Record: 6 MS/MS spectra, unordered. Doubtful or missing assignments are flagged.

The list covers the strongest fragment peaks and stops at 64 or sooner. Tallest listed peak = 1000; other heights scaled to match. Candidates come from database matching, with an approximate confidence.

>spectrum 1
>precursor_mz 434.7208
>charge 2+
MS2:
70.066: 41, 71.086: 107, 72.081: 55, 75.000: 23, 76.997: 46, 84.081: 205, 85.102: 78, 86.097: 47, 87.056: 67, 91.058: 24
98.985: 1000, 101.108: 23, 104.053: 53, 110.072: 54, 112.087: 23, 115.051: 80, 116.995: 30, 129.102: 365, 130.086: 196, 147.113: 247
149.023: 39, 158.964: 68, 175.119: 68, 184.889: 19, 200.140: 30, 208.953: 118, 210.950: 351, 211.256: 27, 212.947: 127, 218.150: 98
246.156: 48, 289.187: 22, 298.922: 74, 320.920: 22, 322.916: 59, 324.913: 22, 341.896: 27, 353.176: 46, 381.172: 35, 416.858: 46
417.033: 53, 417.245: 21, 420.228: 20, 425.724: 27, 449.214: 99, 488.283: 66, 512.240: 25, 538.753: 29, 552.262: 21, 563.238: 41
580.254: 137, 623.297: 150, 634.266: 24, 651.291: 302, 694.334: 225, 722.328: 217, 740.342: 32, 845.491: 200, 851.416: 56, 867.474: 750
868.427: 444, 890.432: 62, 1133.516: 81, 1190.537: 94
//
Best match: RYEMAAK 98%
Elemental formula: C37H61N11O11S
Explained intensity: 34%
Bond coverage: 4 of 6
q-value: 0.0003
From protein: Putative rhomboid family protein (NVIE_029200, A0A060HNY9)
Order taken from the database: R1-E3
Assigned peaks: 84.081 -> Imm-K-NH3 | 101.108 -> Imm-K | 104.053 -> Imm-M | 112.087 -> Imm-R-NH3 | 129.102 -> y1-H2O | 130.086 -> y1-NH3 | 147.113 -> y1 | 200.140 -> y2-H2O | 218.150 -> y2 | 289.187 -> y3 | 420.228 -> y4 | 449.214 -> b3 | 552.262 -> a4 | 580.254 -> b4 | 623.297 -> a5 | 634.266 -> b5-NH3 | 651.291 -> b5 | 694.334 -> a6 | 722.328 -> b6

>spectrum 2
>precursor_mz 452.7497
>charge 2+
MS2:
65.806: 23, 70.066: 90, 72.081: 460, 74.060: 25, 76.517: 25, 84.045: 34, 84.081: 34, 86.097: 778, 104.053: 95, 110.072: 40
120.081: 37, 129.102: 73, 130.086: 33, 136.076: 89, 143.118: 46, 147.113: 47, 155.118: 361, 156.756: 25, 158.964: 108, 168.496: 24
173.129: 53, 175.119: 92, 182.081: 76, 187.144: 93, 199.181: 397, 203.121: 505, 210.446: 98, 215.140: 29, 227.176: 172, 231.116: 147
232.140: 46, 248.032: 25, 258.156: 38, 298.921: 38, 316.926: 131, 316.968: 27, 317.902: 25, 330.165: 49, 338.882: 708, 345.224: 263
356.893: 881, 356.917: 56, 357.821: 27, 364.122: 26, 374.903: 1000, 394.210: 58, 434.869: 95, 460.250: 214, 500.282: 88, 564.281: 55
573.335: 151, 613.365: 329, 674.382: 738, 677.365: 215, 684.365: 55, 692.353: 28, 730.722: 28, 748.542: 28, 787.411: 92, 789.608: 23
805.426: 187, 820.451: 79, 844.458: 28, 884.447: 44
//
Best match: VMTLDLGR 99%
Elemental formula: C38H69N11O12S
Explained intensity: 39%
Bond coverage: 7 of 7
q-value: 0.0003
From protein: Peptide/opine/nickel ABC uptake transporter, permease protein (appB, A0A060HH10)
Order taken from the database: none
Assigned peaks: 72.081 -> Imm-V | 74.060 -> Imm-T | 86.097 -> Imm-L/I | 104.053 -> Imm-M | 175.119 -> y1 | 203.121 -> a2 | 231.116 -> b2 | 232.140 -> y2 | 330.165 -> int(TLD) | 345.224 -> y3 | 394.210 -> y7-H2O^2 | 460.250 -> y4 | 573.335 -> y5 | 674.382 -> y6 | 787.411 -> y7-H2O | 805.426 -> y7

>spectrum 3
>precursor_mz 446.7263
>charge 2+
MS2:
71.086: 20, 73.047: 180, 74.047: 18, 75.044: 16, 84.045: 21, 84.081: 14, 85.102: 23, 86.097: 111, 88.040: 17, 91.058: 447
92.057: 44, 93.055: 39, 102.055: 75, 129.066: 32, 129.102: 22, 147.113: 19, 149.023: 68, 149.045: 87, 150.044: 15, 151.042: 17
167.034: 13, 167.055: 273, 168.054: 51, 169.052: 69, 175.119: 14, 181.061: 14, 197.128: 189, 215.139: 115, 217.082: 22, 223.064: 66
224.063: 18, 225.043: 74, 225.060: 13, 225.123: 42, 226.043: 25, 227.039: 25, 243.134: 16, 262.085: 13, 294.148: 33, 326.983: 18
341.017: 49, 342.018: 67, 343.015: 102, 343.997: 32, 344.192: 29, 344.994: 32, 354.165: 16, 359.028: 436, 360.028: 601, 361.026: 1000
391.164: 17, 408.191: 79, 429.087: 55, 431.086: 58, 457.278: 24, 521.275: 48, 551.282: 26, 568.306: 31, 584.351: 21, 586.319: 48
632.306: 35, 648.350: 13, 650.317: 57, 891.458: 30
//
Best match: EIEINM(ox)K 90%
Elemental formula: C37H65N9O14S
Explained intensity: 15%
Bond coverage: 5 of 6
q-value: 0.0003
From protein: Radical SAM domain protein (NVIE_028400, A0A060HKS1)
Order taken from the database: E1-I2
Assigned peaks: 84.045 -> Imm-E-H2O | 84.081 -> Imm-K-NH3 | 86.097 -> Imm-L/I | 102.055 -> a1 | 129.102 -> y1-H2O | 147.113 -> y1 | 215.139 -> a2 | 225.123 -> b2-H2O | 243.134 -> b2 | 294.148 -> y2 | 344.192 -> y3-CH4SO | 354.165 -> b3-H2O | 391.164 -> y3-NH3 | 408.191 -> y3 | 457.278 -> y4-CH4SO | 521.275 -> y4 | 586.319 -> y5-CH4SO | 632.306 -> y5-H2O | 650.317 -> y5

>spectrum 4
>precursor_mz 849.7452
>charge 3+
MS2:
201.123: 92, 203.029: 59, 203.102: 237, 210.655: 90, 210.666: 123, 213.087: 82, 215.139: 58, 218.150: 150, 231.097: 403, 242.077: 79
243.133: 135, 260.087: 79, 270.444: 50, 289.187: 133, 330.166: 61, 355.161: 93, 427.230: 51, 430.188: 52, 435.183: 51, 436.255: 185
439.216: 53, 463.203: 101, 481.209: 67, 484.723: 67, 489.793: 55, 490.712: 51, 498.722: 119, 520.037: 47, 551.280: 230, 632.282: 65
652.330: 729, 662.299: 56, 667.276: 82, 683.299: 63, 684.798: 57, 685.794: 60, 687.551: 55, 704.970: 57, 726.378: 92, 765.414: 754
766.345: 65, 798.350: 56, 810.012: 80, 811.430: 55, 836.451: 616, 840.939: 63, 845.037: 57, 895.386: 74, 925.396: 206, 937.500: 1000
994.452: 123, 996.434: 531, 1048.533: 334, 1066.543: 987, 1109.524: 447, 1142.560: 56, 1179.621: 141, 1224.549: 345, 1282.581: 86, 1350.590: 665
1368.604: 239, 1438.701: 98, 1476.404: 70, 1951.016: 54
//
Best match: TEVSEHNQALDGSLETALTDFAAK 99%
Elemental formula: C108H171N29O42
Explained intensity: 82%
Bond coverage: 17 of 23
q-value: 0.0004
From protein: Uncharacterized protein (NVIE_024760, A0A060HTE5)
Order taken from the database: T1-E2, S4-H6, N7-Q8, G12-S13, A23-K24
Assigned peaks: 201.123 -> y2-NH3 | 203.102 -> a2 | 213.087 -> b2-H2O | 215.139 -> int(LT) | 218.150 -> y2 | 231.097 -> b2 | 242.077 -> int(DGS-H2O) | 243.133 -> int(LE) | 260.087 -> int(DGS) | 289.187 -> y3 | 330.166 -> b3 | 427.230 -> int(NQAL) | 436.255 -> y4 | 463.203 -> b8^2 | 498.722 -> b9^2 | 551.280 -> y5 | 632.282 -> b12-H2O^2 | 652.330 -> y6 | 683.299 -> b6 | 684.798 -> b13^2 | 765.414 -> y7 | 836.451 -> y8 | 925.396 -> b8 | 937.500 -> y9 | 996.434 -> b9 | 1048.533 -> y10-H2O | 1066.543 -> y10 | 1109.524 -> b10 | 1179.621 -> y11 | 1224.549 -> b11 | 1350.590 -> b13-H2O | 1368.604 -> b13 | 1438.701 -> y14

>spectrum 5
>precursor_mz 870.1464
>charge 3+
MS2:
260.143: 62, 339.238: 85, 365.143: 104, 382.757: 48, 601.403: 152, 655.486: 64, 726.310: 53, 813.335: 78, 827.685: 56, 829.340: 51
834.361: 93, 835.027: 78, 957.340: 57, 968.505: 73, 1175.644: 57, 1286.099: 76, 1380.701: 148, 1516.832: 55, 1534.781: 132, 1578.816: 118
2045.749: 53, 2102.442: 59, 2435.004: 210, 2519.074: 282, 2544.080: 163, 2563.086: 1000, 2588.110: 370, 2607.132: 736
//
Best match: MKTTLTLTPLKPTDVLSSAFGGTTK 60%
Assigned peaks: 260.143 -> b2 | 968.505 -> y10 | 1380.701 -> y14

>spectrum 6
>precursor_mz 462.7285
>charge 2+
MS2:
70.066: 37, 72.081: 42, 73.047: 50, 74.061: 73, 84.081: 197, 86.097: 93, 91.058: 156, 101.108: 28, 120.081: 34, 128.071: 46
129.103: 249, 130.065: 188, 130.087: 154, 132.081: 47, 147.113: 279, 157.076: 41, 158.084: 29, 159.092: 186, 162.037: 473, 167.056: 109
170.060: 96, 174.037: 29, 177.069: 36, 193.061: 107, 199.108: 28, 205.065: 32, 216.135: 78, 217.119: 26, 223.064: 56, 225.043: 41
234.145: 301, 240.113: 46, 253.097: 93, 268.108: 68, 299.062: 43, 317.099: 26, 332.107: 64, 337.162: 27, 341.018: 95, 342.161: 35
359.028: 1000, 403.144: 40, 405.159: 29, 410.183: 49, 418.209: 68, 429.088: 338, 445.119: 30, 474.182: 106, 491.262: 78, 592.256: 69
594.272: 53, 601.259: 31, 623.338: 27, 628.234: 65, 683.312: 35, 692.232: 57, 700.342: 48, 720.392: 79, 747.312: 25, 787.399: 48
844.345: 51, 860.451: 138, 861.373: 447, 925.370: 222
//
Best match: M(ox)GPTDFIK 90%
Elemental formula: C41H65N9O13S
Explained intensity: 19%
Bond coverage: 3 of 7
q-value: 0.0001
From protein: DUF373 family protein (NVIE_017130, A0A060HR39)
Order taken from the database: M1-G2, T4-I7
Assigned peaks: 70.066 -> Imm-P | 74.061 -> Imm-T | 84.081 -> Imm-K-NH3 | 86.097 -> Imm-L/I | 101.108 -> Imm-K | 120.081 -> Imm-F | 129.103 -> y1-H2O | 130.087 -> y1-NH3 | 147.113 -> y1 | 177.069 -> a2 | 205.065 -> b2 | 601.259 -> b6-CH4SO | 623.338 -> y5 | 720.392 -> y6

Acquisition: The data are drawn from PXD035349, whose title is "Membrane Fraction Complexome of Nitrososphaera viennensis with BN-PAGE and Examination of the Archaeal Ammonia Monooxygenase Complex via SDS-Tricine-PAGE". Sample from Nitrososphaera viennensis EN76. Proteolysis: trypsin. Instrument | Q Exactive HF. Fragment m/z values are singly charged equivalents where a charge could be assigned, and as recorded otherwise.